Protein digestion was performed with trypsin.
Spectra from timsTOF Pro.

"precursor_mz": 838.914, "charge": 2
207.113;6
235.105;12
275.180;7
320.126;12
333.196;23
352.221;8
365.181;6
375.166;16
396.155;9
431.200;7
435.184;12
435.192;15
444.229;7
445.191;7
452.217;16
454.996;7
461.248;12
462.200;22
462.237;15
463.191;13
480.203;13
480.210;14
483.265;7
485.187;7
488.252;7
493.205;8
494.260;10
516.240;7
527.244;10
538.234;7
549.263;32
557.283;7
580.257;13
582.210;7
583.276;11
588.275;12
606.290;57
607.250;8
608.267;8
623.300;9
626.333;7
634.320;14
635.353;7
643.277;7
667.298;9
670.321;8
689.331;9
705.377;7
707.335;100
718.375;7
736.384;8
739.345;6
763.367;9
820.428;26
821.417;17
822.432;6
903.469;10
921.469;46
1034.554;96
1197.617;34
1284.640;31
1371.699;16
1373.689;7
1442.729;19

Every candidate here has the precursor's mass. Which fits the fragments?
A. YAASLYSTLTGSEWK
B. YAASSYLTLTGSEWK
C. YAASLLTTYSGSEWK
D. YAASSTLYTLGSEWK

B, sequence YAASSYLTLTGSEWK.

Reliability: confident, 99%
Fragment annotation:
207.113  a2
235.105  b2
333.196  y2
375.166  b4-H2O
444.229  y3-H2O
452.217  a5
462.200  b5-H2O
462.237  y3
480.210  b5
549.263  y4
588.275  y5-H2O
606.290  y5
634.320  y11-NH3^2+
643.277  b6
689.331  y6-H2O
707.335  y6
820.428  y7
903.469  y8-H2O
921.469  y8
1034.554  y9
1197.617  y10
1284.640  y11
1371.699  y12
1442.729  y13